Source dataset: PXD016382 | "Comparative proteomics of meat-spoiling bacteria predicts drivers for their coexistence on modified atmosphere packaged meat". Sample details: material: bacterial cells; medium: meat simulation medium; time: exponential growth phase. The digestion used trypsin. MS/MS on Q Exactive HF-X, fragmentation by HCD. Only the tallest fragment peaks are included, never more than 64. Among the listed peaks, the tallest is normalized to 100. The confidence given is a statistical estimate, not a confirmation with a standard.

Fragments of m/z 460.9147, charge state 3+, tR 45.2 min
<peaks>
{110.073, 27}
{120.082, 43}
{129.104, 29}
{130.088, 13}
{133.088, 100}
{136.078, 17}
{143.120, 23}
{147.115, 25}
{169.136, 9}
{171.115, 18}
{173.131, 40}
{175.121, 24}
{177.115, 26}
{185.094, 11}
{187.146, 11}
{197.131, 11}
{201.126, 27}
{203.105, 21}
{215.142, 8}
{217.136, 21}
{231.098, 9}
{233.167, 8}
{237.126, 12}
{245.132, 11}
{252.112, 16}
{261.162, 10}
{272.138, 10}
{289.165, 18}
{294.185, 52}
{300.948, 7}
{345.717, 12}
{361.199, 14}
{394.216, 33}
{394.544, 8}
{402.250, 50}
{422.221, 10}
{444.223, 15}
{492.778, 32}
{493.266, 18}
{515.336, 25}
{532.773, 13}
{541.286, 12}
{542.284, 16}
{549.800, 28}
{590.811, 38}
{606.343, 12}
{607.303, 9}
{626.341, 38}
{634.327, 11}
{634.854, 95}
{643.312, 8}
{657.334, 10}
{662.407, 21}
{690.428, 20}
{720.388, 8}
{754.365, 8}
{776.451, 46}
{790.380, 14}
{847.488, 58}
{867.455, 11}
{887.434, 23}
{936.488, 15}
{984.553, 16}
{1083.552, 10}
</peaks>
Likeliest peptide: LSPFLEREDFK [confident]
Mods: none | Molecular formula: C64H97N15O19 | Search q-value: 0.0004
Peak identities: 120.082 imm F, 129.104 y1-H2O, 130.088 y1-NH3, 147.115 y1, 173.131 a2, 201.126 b2, 294.185 y2, 542.284 y8^2+, 590.811 y9^2+, 634.327 y10^2+, 936.488 y7, 1083.552 y8
Probably mixed in: IGINHANFLINR (3+, m/z 461.27): 171.115 b2, 175.121 y1, 289.165 y2, 402.250 y3, 515.336 y4, 606.343 b6, 662.407 y5, 720.388 b7, 776.451 y6, 847.488 y7, 867.455 b8, 984.553 y8